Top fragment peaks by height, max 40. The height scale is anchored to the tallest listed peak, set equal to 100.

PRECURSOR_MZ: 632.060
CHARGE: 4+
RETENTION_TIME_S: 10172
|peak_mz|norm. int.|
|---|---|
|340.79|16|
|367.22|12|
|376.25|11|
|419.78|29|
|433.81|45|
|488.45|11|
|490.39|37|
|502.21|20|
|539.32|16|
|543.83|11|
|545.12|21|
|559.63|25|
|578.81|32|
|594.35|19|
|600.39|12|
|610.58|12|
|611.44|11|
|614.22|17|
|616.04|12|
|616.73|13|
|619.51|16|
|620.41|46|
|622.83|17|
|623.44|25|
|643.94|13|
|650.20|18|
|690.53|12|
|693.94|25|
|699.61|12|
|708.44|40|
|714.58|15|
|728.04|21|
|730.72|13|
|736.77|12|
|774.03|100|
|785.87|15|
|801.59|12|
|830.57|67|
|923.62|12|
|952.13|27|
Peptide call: [TMT6plex]-HQQGWLMEVTDSLDHC[Carbamidomethyl]IAR - 99%
Mods: a TMT 6/10/11-plex tag on the N-terminus and carbamidomethylation on C16 | Share of listed intensity explained: 54% | Bonds covered: 9 of 18 | Organism: Rattus norvegicus | Stretches of unproven order: D11-R19
Peak identities:
b4++: 340.79
b1: 367.22
b5++: 433.81
b6++: 490.39
y4-NH3: 502.21
y9++: 543.83
y10++: 594.35
b8++: 620.41
b3: 623.44
y11++: 643.94
y12++: 708.44
y13++: 774.03
y14++: 830.57
y15++: 923.62
y16++: 952.13

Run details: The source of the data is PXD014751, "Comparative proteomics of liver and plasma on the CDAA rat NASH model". Sampled organism(s): Rattus norvegicus. Experimental condition: strain: Han Wistar (RjHan:WI); time: 12 weeks on diet; diet: CDAA and CSAA animals mixed in one TMT plex. Digestion of the proteins employed trypsin. The spectra come from Orbitrap Fusion Lumos, and fragmentation was by CID. Expect fragment mass errors of up to 0.5 m/z.